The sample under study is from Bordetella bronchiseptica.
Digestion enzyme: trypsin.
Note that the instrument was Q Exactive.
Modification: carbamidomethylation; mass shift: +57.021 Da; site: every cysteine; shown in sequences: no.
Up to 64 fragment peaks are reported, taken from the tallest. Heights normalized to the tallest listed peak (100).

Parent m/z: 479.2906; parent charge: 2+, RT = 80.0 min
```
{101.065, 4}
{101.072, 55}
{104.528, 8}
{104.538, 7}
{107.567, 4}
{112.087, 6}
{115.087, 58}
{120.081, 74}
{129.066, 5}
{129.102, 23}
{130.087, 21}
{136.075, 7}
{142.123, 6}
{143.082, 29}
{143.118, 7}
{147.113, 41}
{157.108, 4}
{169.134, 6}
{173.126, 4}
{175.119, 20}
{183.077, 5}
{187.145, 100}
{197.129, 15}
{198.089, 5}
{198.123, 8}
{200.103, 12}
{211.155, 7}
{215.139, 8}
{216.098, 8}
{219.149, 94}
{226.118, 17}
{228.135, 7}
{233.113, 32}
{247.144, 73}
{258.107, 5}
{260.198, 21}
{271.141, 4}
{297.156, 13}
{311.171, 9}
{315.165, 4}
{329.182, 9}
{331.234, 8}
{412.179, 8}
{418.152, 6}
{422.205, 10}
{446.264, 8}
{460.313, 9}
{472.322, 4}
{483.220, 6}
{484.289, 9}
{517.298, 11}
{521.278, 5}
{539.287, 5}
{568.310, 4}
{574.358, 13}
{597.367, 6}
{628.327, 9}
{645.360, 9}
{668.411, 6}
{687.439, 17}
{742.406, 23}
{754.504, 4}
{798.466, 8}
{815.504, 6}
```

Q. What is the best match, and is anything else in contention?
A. AAQINTVLK (confidence 99%)

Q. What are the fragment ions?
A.
147.113 y1
260.198 y2
460.313 y4
574.358 y5
687.439 y6
815.504 y7
143.082 b2
271.141 b3
129.102 y1-H2O
130.087 y1-NH3
115.087 a2
297.156 internal NTV-H2O
311.171 internal INT-H2O
315.165 internal NTV
329.182 internal INT
101.072 Imm-Q
Probable second peptide in the scan: TIPQADALK (2+), giving b2 215.139, y3 331.234, y4 446.264, y5 517.298, y6 645.360